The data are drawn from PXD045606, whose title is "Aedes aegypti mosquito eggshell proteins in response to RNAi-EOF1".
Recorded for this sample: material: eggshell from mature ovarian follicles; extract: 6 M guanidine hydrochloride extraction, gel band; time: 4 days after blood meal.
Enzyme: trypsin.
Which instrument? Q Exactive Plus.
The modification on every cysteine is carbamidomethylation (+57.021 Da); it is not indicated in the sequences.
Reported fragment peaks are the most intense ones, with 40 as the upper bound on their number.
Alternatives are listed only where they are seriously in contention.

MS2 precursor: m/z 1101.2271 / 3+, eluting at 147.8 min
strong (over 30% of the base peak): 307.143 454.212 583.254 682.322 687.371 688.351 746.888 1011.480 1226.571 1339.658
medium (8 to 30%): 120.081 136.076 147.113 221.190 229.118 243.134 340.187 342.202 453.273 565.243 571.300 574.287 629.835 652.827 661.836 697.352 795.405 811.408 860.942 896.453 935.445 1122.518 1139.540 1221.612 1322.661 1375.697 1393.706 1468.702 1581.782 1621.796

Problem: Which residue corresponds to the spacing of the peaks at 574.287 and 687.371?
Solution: A residue mass of 113.084, that of leucine or isoleucine (L/I), matches the observed gap of 113.084.

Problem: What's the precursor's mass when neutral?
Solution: A neutral mass of 3300.659 Da follows from (m/z − 1.00728) × 3.

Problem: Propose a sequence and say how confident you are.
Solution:
1. YAPLEISQTFATAVEVLELSQDTLVEFCK (prob. 99%)

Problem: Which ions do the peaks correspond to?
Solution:
y4	583.254
y10	1226.571
y3	454.212
y2	307.143
b6	687.371
y5	682.322
y8	1011.480
y11	1339.658
int(PLE)	340.187
y9	1139.540
y12	1468.702
y7	896.453
int(VE)	229.118
int(LE)	243.134
b5	574.287
y4-H2O	565.243
y6	795.405
y13	1581.782
y1	147.113
int(PLEI)	453.273
imm(F)	120.081
b12	1322.661
imm(Y)	136.076
y9-NH3	1122.518
int(EVL)	342.202
b11	1221.612
b13-H2O	1375.697
b13	1393.706
b15	1621.796